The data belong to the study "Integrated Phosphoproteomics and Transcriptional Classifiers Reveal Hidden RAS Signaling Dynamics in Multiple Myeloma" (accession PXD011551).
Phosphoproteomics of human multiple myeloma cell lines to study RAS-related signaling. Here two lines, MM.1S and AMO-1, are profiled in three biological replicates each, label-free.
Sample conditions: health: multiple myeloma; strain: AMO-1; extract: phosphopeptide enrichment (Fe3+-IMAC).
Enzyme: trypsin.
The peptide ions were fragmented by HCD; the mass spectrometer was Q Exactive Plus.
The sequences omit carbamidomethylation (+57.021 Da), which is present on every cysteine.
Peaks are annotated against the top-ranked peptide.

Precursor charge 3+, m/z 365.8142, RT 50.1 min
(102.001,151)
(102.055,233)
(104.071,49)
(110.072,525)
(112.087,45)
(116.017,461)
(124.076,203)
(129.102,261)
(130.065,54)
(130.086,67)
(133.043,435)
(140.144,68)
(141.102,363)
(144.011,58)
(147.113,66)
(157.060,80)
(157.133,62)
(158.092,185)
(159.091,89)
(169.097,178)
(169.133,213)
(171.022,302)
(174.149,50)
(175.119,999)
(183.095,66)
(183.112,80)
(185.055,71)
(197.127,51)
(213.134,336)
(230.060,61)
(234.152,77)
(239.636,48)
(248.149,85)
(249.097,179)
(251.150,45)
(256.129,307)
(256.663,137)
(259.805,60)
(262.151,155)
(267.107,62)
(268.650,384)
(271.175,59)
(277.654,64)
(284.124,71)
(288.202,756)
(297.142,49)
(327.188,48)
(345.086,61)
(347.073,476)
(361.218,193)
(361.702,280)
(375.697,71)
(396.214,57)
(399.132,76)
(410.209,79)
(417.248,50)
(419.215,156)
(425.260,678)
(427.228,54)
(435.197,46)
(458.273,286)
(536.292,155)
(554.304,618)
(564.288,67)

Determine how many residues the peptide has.
8 residues.

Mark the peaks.
- y1, 175.119
- y2, 288.202
- y3, 425.260
- y3 2+, 213.134
- y4, 554.304
- y4 2+, 277.654
- y5 2+, 327.188
- y1-NH3, 158.092
- y2-NH3, 271.175
- y4-H2O, 536.292
- y4-H2O 2+, 268.650
- y6-H3PO4 2+, 361.702
- y7-H3PO4 2+, 419.215
- b3-H3PO4, 345.086
- a1, 133.043
- internal EH-H2O, 249.097
- internal HL, 251.150
- internal EH, 267.107
- imm(E), 102.055
- imm(H), 110.072
- imm(R-NH3), 112.087

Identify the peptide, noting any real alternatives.
CDS(ph)VEHLR
Confidence: very high, 99%
Competing matches: none

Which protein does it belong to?
SH3 domain-binding protein 5-like (SH3BP5L, Q7L8J4), residues 348 to 355.

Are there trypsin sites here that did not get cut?
Zero missed sites.

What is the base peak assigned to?
The identity of the m/z 175.119 peak is y1: the last residue (R), charge 1+.